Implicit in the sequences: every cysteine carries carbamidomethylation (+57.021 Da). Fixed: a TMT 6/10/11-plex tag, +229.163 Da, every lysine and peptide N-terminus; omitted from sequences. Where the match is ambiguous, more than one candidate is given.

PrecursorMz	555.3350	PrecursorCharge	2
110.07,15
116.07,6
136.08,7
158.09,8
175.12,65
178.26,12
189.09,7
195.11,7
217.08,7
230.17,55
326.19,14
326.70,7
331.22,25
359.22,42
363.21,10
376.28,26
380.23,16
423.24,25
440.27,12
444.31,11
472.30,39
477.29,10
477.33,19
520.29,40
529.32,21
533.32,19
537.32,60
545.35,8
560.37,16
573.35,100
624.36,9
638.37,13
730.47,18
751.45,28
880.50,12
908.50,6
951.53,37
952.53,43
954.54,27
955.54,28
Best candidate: ELTPPPAR
Conf.: confident
Molecular formula: C47[13C]4H85N12[15N]O14; Bond coverage: 5 of 7; Source protein: SirA family protein (Dhaf_4588, B8FWU1); Protein positions: 119-126; Protein's organism: Desulfitobacterium hafniense; Observed mass: 1108.655 Da; Residues whose order the peaks leave open: P5-A7
Identified fragments:
y1-NH3	158.09
y1	175.12
int PP	195.11
tag ion	230.17
y3-NH3	326.19
a1	331.22
b1	359.22
int PPPA	363.21
y4-NH3	423.24
y4	440.27
a2	444.31
b2	472.30
y5-NH3	520.29
y5	537.32
a3	545.35
b3	573.35
y6	638.37
y7	751.45

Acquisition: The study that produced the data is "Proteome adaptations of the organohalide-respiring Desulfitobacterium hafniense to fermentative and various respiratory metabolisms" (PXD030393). The sample analysed here came from Desulfitobacterium hafniense DCB-2. Sample details: strain: DCB-2; material: cells; extract: OFF-Gel peptide fraction; fraction: 05. Digestion of the proteins employed trypsin. Data were collected with HCD fragmentation on Orbitrap Fusion Lumos.